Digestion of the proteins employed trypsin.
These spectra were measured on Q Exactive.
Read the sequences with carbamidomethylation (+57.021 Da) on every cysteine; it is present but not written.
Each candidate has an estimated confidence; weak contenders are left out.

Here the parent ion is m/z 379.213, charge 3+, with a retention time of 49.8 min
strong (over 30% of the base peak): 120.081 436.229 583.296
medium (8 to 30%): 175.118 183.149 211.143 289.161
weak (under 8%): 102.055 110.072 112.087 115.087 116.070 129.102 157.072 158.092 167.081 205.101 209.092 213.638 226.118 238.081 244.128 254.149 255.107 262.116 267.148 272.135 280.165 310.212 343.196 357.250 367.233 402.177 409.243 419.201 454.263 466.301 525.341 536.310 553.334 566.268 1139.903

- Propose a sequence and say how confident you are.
  DKPLVFFNR (confidence 98%)

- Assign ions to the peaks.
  {"112.09": "imm. R-17", "120.08": "imm. F", "158.09": "y1-17", "175.12": "y1", "183.15": "int. PL-28", "211.14": "int. PL", "226.12": "b2-18", "244.13": "b2", "262.12": "int. FN", "272.14": "y2-17", "289.16": "y2", "310.21": "int. PLV", "419.20": "y3-17", "436.23": "y3", "454.26": "b4", "525.34": "a5", "536.31": "b5-17", "553.33": "b5", "566.27": "y4-17", "583.30": "y4"}

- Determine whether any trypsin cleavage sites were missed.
  Missed cleavages: none.

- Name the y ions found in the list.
  y1, y2, y3 and y4.